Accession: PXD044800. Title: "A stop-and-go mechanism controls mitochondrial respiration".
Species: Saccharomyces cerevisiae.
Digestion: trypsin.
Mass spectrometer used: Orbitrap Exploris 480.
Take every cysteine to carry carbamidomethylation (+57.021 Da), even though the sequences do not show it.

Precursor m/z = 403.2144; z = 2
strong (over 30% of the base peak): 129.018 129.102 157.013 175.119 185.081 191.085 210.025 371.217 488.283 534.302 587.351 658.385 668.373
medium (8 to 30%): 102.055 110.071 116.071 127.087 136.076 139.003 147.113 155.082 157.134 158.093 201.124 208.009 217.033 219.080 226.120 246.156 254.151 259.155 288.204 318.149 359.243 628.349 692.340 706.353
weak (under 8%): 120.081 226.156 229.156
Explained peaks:
m/z 175.119: y1
m/z 246.156: y2
m/z 359.243: y3
m/z 488.283: y4
m/z 587.351: y5
m/z 658.385: y6
m/z 219.080: b2
m/z 318.149: b3
m/z 158.093: y1-NH3
m/z 155.082: b2-CH4SO
m/z 254.151: b3-CH4SO
m/z 191.085: a2
m/z 371.217: precursor-CH4SO++
m/z 102.055: immonium E
Peptide matches:
  M[Oxidation]AVELAR (high)
Modified residues: oxidation on M1
Formula: C33H60N10O11S
Calculated monoisotopic mass: 804.4164 Da
Precursor mass error: -2.6 ppm
Explained intensity: 37%
Bond coverage: 6 of 6
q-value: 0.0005
Organism: Saccharomyces cerevisiae
Residues whose order the peaks leave open: none